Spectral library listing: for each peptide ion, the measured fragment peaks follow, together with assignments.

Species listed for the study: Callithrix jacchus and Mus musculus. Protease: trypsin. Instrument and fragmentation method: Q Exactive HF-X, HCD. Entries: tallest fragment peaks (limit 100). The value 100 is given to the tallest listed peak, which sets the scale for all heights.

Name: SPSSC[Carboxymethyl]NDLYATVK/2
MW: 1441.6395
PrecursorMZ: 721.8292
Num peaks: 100
101.071 30
102.055 26
105.066 22
110.071 57
116.071 10
120.081 46
122.082 11
129.066 11
129.102 97 y1-18
130.050 9
130.086 26 y1-17
131.118 100
134.027 10
136.076 22 imm(Y)
141.102 12
147.077 13
147.113 47 y1
155.081 19
157.097 54 a2
169.098 12
169.133 10
173.092 10
173.129 15
175.118 68
177.087 14
183.113 17
185.092 46 b2
185.128 9
186.124 18
187.145 22
195.077 12
197.128 12
199.072 14
200.103 12
200.139 10
201.087 19
201.123 18
208.097 13
213.087 13
214.118 10
215.139 26
216.098 28
217.082 10
225.100 12
225.122 45
226.120 10
228.135 13
230.112 12
235.107 10
240.098 19
240.134 14
242.149 80
244.129 13 a3
244.165 10
246.125 9
246.181 11 y2
251.150 15
254.113 9 b3-18
258.107 12
259.076 9
272.124 17 b3
272.171 14
276.166 20
284.124 9
304.209 41
337.152 12
338.183 9
339.166 10
343.161 11
347.230 15 y3
353.144 9
373.169 9
388.152 9
392.145 11
418.265 10 y4
545.313 14
581.329 10 y5
590.270 9
599.298 9
673.369 28
675.366 10
693.370 23
703.354 31
704.347 11
758.875 9
802.412 30
831.915 9
901.479 24
902.509 10
943.445 12
951.958 16
960.967 18
988.398 22
1030.515 31
1084.487 10
1087.500 10
1143.610 18
1171.535 9 y10
1215.523 14
1258.568 14 y11
P(correct): 99%